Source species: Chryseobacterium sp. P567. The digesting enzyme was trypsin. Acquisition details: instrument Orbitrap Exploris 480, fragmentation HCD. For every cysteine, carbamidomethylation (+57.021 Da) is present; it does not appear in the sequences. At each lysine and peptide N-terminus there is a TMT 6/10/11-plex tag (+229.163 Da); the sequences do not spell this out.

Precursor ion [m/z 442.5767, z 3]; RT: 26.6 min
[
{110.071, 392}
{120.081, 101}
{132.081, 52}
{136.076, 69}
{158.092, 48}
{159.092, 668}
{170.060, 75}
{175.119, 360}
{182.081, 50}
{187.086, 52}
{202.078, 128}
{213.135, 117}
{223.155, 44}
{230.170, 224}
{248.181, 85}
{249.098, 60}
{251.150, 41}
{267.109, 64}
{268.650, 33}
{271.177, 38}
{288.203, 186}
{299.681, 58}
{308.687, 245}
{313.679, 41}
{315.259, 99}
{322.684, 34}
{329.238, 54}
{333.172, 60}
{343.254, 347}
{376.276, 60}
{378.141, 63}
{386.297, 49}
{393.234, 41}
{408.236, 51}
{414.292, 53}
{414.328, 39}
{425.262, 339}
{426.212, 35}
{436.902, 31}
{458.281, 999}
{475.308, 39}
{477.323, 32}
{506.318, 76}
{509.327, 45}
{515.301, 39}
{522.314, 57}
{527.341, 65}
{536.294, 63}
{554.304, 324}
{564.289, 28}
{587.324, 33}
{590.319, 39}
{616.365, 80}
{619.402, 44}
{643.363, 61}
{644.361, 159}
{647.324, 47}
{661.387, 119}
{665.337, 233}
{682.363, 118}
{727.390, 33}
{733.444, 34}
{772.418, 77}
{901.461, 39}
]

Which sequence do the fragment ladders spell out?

Since the precursor at m/z 442.5767 has charge 3+, its neutral mass is 1324.708 Da.

y ions read from the C-terminal end; the starting point is water plus a proton (19.018):
y1 175.119: +156.101 = R
y2 288.203: +113.084 = L/I
y3 425.262: +137.059 = H
y4 554.304: +129.042 = E
y5 682.363: +128.059 = Q
Subtract the last y ion from the whole peptide (MH+): 643.35 = a stretch that the mass alone does not identify

Series: b; read from: N-terminus; start: a proton (1.007):
b1 343.254: +342.247 = L/I with the terminal +229.16
b2 458.281: +115.027 = D
b3 644.361: +186.080 = W
b4 772.418: +128.057 = Q
b5 901.461: +129.043 = E
Step from the final b ion to the whole peptide (MH+ - H2O): 406.24 = a stretch that the mass alone does not identify

With a calculated mass of 1324.709 Da, LDWQEHIR is the matched peptide. The steps do not tell L from I, so the letters chosen there are not shown by the ladders.

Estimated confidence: almost certain
Ion assignments: 175.119 (y1), 288.203 (y2), 425.262 (y3), 213.135 (y3(2+)), 554.304 (y4), 682.363 (y5), 343.254 (b1), 458.281 (b2), 644.361 (b3), 772.418 (b4), 901.461 (b5), 158.092 (y1-NH3), 271.177 (y2-NH3), 408.236 (y3-NH3), 536.294 (y4-H2O), 268.650 (y4-H2O(2+)), 665.337 (y5-NH3), 333.172 (y5-NH3(2+)), 426.212 (y6-NH3(2+)), 315.259 (a1), 616.365 (a3), 436.902 (parent-NH3(3+)), 223.155 (internal HI-CO), 249.098 (internal EH-H2O), 251.150 (internal HI), 267.109 (internal EH), 110.071 (Imm-H), 159.092 (Imm-W), 230.170 (tag ion)